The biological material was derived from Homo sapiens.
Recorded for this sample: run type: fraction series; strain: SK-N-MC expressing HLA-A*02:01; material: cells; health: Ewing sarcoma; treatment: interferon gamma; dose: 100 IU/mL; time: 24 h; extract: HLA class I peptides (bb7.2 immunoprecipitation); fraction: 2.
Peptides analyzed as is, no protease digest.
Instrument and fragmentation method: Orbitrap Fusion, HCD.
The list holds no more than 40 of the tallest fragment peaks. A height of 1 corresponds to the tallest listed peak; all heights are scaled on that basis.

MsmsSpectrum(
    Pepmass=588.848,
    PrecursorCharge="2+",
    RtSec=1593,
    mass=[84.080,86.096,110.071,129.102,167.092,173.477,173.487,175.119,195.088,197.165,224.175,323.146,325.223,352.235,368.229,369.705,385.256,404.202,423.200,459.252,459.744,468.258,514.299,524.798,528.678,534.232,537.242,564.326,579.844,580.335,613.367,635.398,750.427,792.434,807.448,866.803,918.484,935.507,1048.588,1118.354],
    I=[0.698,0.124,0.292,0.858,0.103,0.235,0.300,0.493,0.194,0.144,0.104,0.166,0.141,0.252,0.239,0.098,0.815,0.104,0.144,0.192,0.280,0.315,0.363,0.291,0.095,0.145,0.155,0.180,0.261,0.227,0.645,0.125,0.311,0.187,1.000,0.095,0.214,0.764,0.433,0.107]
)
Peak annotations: 175.119 y1, 385.256 y3, 514.299 y4, 613.367 y5, 750.427 y6, 807.448 y7, 935.507 y8, 468.258 y8 2+, 1048.588 y9, 524.798 y9 2+, 564.326 b5, 792.434 b7, 368.229 y3-NH3, 918.484 y8-NH3, 459.252 y8-H2O 2+, 459.744 y8-NH3 2+, 224.175 b2-H2O, 352.235 b3-H2O, 579.844 p-H2O 2+, 580.335 p-NH3 2+, 167.092 internal GH-CO, 195.088 internal GH, 323.146 internal QGH, 423.200 internal GHVE, 84.080 immonium K-NH3, 86.096 immonium L/I, 110.071 immonium H
Candidates, best first: {"KLQGHVEPLR": "confident, 99%"}
PTMs: none | Share of listed intensity explained: 78% | Backbone bonds with an ion: 8 of 9 | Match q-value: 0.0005 | Protein match: E3 ubiquitin-protein ligase TRIM41 (TRIM41, Q8WV44) | Location: 273-282 | Taxon: Homo sapiens | Observed mass: 1175.681 Da